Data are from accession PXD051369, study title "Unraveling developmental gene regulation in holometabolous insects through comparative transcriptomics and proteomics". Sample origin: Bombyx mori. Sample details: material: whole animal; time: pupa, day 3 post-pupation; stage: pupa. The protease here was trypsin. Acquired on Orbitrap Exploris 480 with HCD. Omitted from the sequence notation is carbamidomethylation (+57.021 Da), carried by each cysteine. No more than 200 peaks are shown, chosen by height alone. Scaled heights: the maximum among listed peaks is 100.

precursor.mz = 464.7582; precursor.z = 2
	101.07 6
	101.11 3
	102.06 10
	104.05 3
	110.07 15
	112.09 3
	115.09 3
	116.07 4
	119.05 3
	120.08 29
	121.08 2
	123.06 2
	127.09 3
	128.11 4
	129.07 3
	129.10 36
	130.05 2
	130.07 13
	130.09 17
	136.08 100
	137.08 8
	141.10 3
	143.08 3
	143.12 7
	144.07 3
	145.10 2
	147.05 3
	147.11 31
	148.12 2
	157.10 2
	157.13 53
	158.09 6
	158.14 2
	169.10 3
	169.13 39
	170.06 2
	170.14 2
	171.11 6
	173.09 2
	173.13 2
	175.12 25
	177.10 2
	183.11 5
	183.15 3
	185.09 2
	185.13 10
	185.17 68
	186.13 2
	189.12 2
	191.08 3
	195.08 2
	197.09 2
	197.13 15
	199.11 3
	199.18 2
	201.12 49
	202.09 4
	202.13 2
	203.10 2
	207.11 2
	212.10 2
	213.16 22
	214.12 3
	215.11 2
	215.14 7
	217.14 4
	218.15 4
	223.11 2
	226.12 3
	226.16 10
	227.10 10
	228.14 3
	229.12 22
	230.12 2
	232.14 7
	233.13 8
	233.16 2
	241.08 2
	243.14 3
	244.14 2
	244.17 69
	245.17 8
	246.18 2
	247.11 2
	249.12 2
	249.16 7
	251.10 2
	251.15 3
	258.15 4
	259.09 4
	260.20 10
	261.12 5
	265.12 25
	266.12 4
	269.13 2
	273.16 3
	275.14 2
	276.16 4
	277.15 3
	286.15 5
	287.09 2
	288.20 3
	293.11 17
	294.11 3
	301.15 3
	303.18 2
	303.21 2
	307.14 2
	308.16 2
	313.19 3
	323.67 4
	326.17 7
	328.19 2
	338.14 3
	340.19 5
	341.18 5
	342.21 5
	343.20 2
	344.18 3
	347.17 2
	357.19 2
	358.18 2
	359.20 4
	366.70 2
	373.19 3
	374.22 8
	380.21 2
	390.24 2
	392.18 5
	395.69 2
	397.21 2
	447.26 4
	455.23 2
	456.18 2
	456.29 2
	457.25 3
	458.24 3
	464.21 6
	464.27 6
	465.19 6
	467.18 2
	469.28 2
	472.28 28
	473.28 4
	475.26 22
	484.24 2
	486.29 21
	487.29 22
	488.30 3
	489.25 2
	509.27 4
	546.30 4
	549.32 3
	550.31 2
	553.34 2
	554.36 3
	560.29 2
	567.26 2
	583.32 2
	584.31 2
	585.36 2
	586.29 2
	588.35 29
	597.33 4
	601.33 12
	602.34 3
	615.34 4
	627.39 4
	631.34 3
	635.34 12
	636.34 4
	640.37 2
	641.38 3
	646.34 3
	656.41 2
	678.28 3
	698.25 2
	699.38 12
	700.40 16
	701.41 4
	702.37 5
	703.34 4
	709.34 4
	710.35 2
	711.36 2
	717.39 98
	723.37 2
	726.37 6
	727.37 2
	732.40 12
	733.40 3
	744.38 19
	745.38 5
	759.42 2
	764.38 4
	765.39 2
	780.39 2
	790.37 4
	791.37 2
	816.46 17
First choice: DLVNPSGVK, 80%; else AIEEPELK, 10%
The fragments do not clearly separate these candidates.
Observed mass: 927.502 Da
Peaks accounted for (top candidate): imm K = 101.11 | y1-H2O = 129.10 | y1-NH3 = 130.09 | y1 = 147.11 | y1 isotope = 148.12 | a2 = 201.12 | a2 isotope = 202.13 | b2 = 229.12 | y2 = 246.18 | y3 = 303.21 | b3 = 328.19 | y4 = 390.24 | y5-H2O = 469.28 | y5 = 487.29 | y5 isotope = 488.30 | y6-H2O = 583.32 | y6-NH3 = 584.31 | y6 = 601.33 | y6 isotope = 602.34 | y7 = 700.40 | y7 isotope = 701.41
Another precursor seems to contribute: YEYLDPK [z=2] - y2 = 244.17 | b2 = 293.11 | y3 = 359.20 | b3 = 456.18 | y4 = 472.28 | y5 = 635.34 | y6 = 764.38